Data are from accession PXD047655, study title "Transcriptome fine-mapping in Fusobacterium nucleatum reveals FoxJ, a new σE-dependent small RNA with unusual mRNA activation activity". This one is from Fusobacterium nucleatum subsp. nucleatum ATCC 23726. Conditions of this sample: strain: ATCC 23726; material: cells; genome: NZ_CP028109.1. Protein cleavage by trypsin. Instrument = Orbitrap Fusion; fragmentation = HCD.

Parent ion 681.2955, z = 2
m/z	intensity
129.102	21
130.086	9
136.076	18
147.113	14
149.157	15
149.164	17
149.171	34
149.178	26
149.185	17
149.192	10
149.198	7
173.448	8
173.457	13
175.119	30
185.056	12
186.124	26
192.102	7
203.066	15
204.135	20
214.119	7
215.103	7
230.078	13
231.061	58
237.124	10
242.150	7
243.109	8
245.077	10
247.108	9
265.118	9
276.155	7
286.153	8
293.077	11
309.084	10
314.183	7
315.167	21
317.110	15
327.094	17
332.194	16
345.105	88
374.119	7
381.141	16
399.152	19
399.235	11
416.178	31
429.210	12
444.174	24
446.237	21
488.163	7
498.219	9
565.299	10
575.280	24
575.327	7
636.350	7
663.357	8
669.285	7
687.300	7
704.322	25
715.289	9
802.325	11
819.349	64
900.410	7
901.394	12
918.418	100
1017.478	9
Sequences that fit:
#1 DDNVVDEENQGK | 0.99
Mods: none; Molecular formula: C53H84N16O26; Precursor error: +1.6 ppm; Share of listed intensity explained: 65%; Cleavages seen: 10 of 11; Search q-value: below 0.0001; Neutral mass: 1360.576 Da; Order taken from the database: none
Ion assignments: y8 918.42, b3 345.11, y7 819.35, b2 231.06, a4 416.18, y2-H2O 186.12, y6 704.32, b4 444.17, y5 575.28, y4 446.24, y3-NH3 315.17, y1-H2O 129.10, y2 204.14, b3-H2O 327.09, y3 332.19, a3 317.11, a2 203.07, y1 147.11, internal DN 230.08, y4-NH3 429.21, y8-NH3 901.39, y7-NH3 802.33, internal DE 245.08, y1-NH3 130.09, y9 1017.48, internal NQ 243.11, internal DEEN 488.16, internal DEE 374.12, internal NV 214.12, y6-NH3 687.30, y3-H2O 314.18, y8-H2O 900.41, internal VD 215.10